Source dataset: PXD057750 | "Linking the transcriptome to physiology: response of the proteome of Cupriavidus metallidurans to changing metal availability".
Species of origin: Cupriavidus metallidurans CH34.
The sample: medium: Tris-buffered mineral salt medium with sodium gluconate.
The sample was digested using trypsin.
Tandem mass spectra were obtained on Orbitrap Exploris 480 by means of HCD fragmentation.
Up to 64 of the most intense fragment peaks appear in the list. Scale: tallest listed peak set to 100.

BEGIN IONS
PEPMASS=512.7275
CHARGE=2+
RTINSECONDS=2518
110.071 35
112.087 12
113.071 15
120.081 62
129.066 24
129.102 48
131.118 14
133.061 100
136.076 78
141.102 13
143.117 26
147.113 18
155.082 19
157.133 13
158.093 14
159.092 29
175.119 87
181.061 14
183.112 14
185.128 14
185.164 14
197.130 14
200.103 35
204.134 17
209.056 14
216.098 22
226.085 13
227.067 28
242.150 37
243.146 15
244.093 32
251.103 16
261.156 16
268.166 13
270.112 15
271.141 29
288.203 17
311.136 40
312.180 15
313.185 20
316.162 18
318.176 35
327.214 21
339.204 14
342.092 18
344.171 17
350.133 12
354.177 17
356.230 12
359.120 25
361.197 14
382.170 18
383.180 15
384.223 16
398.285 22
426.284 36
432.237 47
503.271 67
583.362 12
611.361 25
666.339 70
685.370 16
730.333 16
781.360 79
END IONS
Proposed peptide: DQDYAAWR (99%)
Modified residues: none | Theoretical neutral mass: 1023.4410 Da | Cleavages seen: 6 of 7 | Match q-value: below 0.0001
Ions assigned:
Imm-R-NH3 112.09
Imm-Y 136.08
y1-NH3 158.09
Imm-W 159.09
y1 175.12
a2 216.10
b2-H2O 226.09
b2-NH3 227.07
b2 244.09
b3-NH3 342.09
y2-NH3 344.17
internal-DYA 350.13
b3 359.12
y2 361.20
y3 432.24
y4 503.27
y5 666.34
y6 781.36